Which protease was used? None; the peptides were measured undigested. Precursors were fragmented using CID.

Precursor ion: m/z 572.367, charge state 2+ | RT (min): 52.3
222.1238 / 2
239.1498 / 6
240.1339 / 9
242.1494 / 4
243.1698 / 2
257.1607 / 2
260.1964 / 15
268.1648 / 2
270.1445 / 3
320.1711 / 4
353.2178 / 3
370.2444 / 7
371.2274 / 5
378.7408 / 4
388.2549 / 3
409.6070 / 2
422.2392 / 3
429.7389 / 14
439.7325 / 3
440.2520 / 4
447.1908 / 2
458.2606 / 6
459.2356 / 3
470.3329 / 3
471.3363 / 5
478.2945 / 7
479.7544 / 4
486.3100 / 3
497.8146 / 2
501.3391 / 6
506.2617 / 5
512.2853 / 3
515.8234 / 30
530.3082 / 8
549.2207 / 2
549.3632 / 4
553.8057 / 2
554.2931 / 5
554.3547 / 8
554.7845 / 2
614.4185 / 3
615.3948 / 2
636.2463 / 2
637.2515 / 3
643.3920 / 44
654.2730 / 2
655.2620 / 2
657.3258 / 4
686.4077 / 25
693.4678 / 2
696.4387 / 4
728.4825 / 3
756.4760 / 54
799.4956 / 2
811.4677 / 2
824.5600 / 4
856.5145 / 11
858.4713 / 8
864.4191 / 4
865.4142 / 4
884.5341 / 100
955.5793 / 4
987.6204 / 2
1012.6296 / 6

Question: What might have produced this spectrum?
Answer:
  RYPLLLQKI: 99%

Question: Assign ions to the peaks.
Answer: 242.1494: internal-LQ, 243.1698: y2-NH3, 257.1607: internal-QK, 260.1964: y2, 320.1711: b2, 370.2444: y3-H2O, 371.2274: y3-NH3, 378.7408: b6²⁺, 388.2549: y3, 497.8146: b8-H2O²⁺, 501.3391: y4, 530.3082: b4, 614.4185: y5, 615.3948: a5, 643.3920: b5, 693.4678: internal-PLLLQK, 728.4825: a6, 756.4760: b6, 824.5600: y7, 884.5341: b7, 987.6204: y8, 1012.6296: b8